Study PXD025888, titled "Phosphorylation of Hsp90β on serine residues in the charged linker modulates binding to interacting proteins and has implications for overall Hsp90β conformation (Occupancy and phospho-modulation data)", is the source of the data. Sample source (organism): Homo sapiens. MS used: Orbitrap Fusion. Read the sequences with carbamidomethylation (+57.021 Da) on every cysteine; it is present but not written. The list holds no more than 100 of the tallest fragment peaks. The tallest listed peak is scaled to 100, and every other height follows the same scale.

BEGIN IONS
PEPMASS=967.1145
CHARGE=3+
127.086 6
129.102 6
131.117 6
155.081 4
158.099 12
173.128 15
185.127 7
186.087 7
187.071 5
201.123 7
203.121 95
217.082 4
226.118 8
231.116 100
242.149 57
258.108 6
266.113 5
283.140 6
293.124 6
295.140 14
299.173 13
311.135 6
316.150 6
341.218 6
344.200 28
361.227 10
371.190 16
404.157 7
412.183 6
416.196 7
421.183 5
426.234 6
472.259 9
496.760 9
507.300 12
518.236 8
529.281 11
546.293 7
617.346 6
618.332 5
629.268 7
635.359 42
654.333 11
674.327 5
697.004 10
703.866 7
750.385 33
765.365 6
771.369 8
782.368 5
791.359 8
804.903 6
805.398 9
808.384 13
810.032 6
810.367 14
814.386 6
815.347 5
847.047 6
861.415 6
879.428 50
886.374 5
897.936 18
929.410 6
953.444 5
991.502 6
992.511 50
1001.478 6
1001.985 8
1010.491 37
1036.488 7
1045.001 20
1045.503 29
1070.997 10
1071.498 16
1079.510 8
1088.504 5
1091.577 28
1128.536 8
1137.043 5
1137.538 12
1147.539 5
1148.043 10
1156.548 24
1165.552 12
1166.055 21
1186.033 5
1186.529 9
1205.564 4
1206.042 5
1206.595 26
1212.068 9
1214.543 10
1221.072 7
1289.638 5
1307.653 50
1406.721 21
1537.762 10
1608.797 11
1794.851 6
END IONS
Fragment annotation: y1+ 185.127 | y2+ 242.149 | y3+ 371.190 | y4+ 507.300 | y5+ 635.359 | y6+ 750.385 | y7+ 879.428 | y8+ 992.511 | y8++ 496.760 | y9+ 1091.577 | y9++ 546.293 | y11+ 1307.653 | y11++ 654.333 | y12+ 1406.721 | y12++ 703.866 | y13+ 1537.762 | y14+ 1608.797 | y14++ 804.903 | y16+ 1794.851 | y16++ 897.936 | y18++ 1010.491 | y21++ 1186.033 | y22++ 1214.543 | b2+ 231.116 | b3+ 344.200 | b4+ 472.259 | b5+ 529.281 | y5-H2O+ 617.346 | y5-NH3+ 618.332 | y7-H2O+ 861.415 | y11-H2O+ 1289.638 | y17-NH3++ 953.444 | y18-H2O++ 1001.478 | y18-NH3++ 1001.985 | y19-H3PO4++ 1045.001 | y21-H3PO4++ 1137.043 | y22-H3PO4++ 1165.552 | a2+ 203.121 | int(GP-CO) 127.086 | int(GP) 155.081 | int(VT-CO) 173.128 | int(QG) 186.087 | int(GE) 187.071 | int(VT) 201.123 | int(TD) 217.082 | int(PQ) 226.118 | int(GEA) 258.108 | int(QGP) 283.140 | int(IQG) 299.173 | int(VTD) 316.150 | int(VIQ) 341.218 | int(PQGE) 412.183 | y14++ 13C 805.398 | y19-H3PO4++ 13C 1045.503 | y21-H3PO4++ 13C 1137.538 | y22-H3PO4++ 13C 1166.055 | y21++ 13C 1186.529
Top hit: MVIQGPSS(ph)PQGEAMVTDVLEDQK(+8)EGR(+10) (good)
PTMs: phosphorylation on S8, a heavy SILAC label on K23 and a heavy SILAC label on R26
Molecular formula: C104[13C]12H194N27[15N]6O46PS2
Intensity explained: 74%
Protein match: TP53-binding protein 1 (TP53BP1, Q12888)
Residues: 1107-1132
Taxon: Homo sapiens
Residues whose order the peaks leave open: M1-V2, P6-S8, P9-Q10, G11-E12, T16-D17